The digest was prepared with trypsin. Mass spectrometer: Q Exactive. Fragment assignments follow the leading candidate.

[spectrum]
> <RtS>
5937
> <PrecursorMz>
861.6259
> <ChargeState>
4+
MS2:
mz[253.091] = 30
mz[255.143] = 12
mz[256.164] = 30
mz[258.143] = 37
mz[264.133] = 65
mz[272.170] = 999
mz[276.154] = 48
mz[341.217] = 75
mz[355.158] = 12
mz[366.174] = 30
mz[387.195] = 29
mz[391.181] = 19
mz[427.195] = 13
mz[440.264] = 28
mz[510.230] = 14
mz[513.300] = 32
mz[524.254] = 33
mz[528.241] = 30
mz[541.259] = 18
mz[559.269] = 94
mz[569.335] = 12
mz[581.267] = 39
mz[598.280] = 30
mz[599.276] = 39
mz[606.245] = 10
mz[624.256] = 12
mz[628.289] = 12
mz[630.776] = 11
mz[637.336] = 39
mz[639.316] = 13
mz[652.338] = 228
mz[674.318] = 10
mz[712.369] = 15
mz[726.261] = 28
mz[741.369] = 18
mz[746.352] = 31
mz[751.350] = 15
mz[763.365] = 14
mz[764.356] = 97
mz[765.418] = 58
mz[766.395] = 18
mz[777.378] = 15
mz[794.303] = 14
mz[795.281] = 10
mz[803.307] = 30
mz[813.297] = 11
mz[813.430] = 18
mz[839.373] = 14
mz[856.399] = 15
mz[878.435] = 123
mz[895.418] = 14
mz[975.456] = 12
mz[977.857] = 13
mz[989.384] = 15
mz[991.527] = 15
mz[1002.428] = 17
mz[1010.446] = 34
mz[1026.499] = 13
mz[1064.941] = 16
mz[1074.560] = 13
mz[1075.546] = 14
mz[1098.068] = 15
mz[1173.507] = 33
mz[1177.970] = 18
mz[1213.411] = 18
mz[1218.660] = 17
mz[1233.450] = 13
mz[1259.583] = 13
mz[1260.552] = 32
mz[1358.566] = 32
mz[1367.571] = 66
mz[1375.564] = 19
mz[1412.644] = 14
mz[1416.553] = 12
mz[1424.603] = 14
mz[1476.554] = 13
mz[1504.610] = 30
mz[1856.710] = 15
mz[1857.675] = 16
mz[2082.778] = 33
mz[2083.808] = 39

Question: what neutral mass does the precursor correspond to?
3442.474 Da, obtained as 4 × (m/z − 1.00728).

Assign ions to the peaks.
m/z 253.091: int. HD
m/z 255.143: y2-NH3
m/z 272.170: y2
m/z 341.217: b3
m/z 366.174: int. IHD
m/z 387.195: y3
m/z 524.254: y4
m/z 630.776: y10²⁺
m/z 637.336: y5
m/z 652.338: int. PVSRPD
m/z 895.418: y7
m/z 1010.446: y8
m/z 1173.507: y9
m/z 1218.660: b11
m/z 1260.552: y10
m/z 1358.566: y11-NH3
m/z 1375.564: y11
m/z 1504.610: y12

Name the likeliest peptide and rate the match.
1. VQIPVSRPDPEPVS[Phospho]DNEEDSYDEEIHDPR	85%
2. VQIPVS[Phospho]RPDPEPVSDNEEDSYDEEIHDPR	15%
The fragments leave the site open.

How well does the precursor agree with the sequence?
The calculated value is m/z 861.6282, and the resulting error is -2.7 ppm.

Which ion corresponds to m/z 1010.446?
The ion observed at m/z 1010.446 is y8. It represents the last 8 residues (DEEIHDPR), charge 1+.

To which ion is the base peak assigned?
The annotation at m/z 272.170 is y2, which stands for the last 2 residues (PR), charge 1+.